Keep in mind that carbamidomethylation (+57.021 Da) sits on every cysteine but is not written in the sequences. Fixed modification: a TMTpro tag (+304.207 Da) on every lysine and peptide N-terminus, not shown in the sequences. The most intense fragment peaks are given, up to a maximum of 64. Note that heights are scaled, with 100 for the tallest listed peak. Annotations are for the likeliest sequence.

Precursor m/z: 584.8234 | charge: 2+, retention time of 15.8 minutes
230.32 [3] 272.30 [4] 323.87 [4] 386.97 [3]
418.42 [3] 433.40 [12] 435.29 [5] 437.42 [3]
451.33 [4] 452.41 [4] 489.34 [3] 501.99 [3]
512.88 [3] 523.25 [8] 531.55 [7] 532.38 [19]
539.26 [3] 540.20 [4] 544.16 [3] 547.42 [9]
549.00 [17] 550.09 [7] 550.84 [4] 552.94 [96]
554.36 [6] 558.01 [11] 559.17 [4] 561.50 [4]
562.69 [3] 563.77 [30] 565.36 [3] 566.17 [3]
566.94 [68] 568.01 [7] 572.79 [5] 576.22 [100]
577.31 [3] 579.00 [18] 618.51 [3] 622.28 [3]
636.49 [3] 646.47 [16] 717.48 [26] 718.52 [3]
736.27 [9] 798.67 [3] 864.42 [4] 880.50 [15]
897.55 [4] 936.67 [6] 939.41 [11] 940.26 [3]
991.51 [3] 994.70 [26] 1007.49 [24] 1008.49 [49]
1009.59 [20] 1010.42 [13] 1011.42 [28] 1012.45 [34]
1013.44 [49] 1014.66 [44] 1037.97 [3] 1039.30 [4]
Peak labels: {"452.41": "y3 +YNR", "523.25": "y4 +A", "622.28": "y5 +V", "736.27": "y6 +N", "433.40": "b1 +Q", "547.42": "b2 +N", "646.47": "b3 +V", "717.48": "b4 +A", "880.50": "b5 +Y", "994.70": "b6 +N", "272.30": "y2-NH3", "435.29": "y3-NH3", "618.51": "a3", "576.22": "prec-H2O++"}
Candidate: QNVAYNR (high, 99%)
Precursor mass error: +0.1 ppm
Backbone bonds with an ion: 6 of 6
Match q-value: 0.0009
Taxon: Homo sapiens

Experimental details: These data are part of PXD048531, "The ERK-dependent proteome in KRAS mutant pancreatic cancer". Sample from Homo sapiens. Experimental condition: material: cultured cells; health: pancreatic ductal adenocarcinoma (KRAS mutant); extract: total peptides (global proteome); multiplexed conditions: SCH772984 1 uM vs vehicle (DMSO), 1 h and 24 h; fraction: 15. Enzyme used for proteolysis: trypsin. Measured on Orbitrap Fusion Lumos (CID). The fragment scans are low resolution (about ±0.5 m/z).